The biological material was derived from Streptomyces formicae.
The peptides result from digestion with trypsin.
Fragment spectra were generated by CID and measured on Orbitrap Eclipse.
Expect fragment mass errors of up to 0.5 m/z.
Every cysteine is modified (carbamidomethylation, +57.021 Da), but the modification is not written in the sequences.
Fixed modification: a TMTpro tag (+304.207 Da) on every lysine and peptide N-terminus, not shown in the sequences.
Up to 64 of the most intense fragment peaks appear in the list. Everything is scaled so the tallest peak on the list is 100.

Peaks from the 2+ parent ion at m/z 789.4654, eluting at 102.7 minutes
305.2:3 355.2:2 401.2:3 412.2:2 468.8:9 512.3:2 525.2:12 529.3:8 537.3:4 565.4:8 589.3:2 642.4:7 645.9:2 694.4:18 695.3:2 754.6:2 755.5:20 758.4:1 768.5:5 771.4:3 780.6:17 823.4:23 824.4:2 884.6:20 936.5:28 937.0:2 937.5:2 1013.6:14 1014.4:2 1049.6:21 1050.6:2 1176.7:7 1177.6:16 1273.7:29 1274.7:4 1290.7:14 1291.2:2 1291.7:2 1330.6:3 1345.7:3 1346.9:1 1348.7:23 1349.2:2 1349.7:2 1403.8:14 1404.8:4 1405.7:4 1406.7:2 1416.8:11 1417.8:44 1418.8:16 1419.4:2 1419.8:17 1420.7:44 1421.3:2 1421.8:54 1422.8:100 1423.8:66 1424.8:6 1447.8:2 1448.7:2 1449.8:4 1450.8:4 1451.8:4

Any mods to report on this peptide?
None to report.

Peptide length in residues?
Number of residues: 10.

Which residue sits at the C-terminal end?
Arginine, R.

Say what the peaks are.
401.2 -> y3 +LIR, 529.3 -> y4 +Q, 642.4 -> y5 +I, 755.5 -> y6 +L, 884.6 -> y7 +E, 1013.6 -> y8 +E, 1176.7 -> y9 +Y, 565.4 -> b2 +PY, 694.4 -> b3 +E, 823.4 -> b4 +E, 936.5 -> b5 +L, 1049.6 -> b6 +I, 1177.6 -> b7 +Q, 1290.7 -> b8 +L, 1403.8 -> b9 +I, 512.3 -> y4-NH3, 1273.7 -> b8-NH3, 537.3 -> a2, 780.6 -> prec-H2O^2+, 695.3 -> b3 13C, 824.4 -> b4 13C, 1014.4 -> y8 13C, 1050.6 -> b6 13C, 1274.7 -> b8-NH3 13C, 1404.8 -> b9 13C

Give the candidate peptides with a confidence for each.
* PYEELIQLIR, 99%

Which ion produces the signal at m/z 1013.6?
m/z 1013.6 is identified as y8, representing the last 8 residues (EELIQLIR), charge 1+.

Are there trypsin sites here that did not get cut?
Zero missed sites.

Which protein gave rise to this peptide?
Uncharacterized protein (KY5_2021, A0A291Q5P7), residues 72 to 81 (not unique: other genes encoding it, 1).

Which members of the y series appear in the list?
y3, y4, y5, y6, y7, y8 and y9.